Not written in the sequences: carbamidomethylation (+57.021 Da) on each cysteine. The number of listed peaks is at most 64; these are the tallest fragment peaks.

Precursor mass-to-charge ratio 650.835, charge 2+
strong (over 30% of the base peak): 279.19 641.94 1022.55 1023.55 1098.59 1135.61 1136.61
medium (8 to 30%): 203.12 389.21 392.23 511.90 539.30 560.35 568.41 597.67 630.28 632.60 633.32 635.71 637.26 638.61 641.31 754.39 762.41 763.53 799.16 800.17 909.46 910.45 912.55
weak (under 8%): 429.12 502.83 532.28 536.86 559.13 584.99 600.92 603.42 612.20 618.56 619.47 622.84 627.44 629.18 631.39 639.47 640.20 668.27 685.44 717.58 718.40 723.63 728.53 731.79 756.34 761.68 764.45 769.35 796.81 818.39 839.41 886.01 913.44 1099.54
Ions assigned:
279.19 y(2) +LM(ox)
392.23 y(3) +L
539.30 y(4) +F
668.27 y(5) +E
769.35 y(6) +T
532.28 b(4)
633.32 b(5) +T
762.41 b(6) +E
909.46 b(7) +F
1022.55 b(8) +L
511.90 b(8) 2+
1135.61 b(9) +L
568.41 b(9) 2+
641.94 parent-H2O 2+
763.53 b(6) isotope
910.45 b(7) isotope
1023.55 b(8) isotope
1136.61 b(9) isotope
Peptide candidates:
1. RLDFTEFLLM(ox) (confidence 0.99)
Modifications: oxidation on M10
Explained intensity: 60%
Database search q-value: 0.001
Protein match: Filaggrin-2 (FLG2, Q5D862)
Taxon: Homo sapiens
Precursor neutral mass: 1299.655 Da

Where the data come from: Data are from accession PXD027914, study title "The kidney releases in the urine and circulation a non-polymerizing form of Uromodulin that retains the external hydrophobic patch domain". Sampled organism(s): Homo sapiens. Recorded for this sample: method: Orbitrap Fusion Lumos, trypsin digest, CID. Proteins were proteolysed with trypsin. Fragmentation technique: CID. Fragment tolerance: 0.5 m/z.